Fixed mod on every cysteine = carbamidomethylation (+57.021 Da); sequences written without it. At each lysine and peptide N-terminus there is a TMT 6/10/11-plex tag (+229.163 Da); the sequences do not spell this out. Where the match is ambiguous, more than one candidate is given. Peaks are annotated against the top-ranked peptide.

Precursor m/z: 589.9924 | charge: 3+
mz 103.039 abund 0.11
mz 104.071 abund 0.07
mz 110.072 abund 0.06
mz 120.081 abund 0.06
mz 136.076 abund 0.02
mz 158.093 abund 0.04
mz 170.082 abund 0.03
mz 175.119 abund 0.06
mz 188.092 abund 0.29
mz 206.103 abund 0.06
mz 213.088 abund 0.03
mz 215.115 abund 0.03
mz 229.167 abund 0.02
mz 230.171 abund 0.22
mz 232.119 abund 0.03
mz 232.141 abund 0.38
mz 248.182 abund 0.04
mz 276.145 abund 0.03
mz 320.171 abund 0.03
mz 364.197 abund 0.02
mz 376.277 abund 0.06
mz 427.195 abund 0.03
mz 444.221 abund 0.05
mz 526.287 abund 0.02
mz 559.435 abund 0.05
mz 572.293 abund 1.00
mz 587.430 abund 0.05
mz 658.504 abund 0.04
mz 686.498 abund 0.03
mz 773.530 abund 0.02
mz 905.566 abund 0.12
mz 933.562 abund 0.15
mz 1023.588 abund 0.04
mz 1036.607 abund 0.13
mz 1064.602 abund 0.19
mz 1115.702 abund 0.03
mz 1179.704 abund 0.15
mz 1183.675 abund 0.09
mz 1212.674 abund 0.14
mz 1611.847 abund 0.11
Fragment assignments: y1+ 175.119, y2+ 232.141, y4+ 444.221, b1+ 587.430, b2+ 686.498, b3+ 773.530, b4+ 933.562, b5+ 1064.602, y1-NH3+ 158.093, y2-NH3+ 215.115, y4-NH3+ 427.195, a1+ 559.435, a2+ 658.504, a4+ 905.566, a5+ 1036.607, F immonium 120.081, whole tag 230.171
Leading candidate: KVSCMFIPDGR, confident
PTMs: only the fixed ones
Molecular formula: C72[13C]8H132N18[15N]2O20S2
Explained intensity: 40%
From protein: Thioredoxin-interacting protein (TXNIP, Q9H3M7)
Measured neutral mass: 1766.955 Da

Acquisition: The biological material was derived from Homo sapiens. The sample: strain: iPSC line with NKX2-1 GFP and SFTPC tdTomato reporters; material: iPSC-derived alveolar epithelial type 2 cells; genotype: doxycycline-inducible KRAS G12D in AAVS1; extract: whole proteome; tmt mix: doxycycline vs vehicle. Enzyme: trypsin. Spectra from Q Exactive HF-X. Processing: isotope clusters collapsed and converted to charge 1; other peaks left as measured.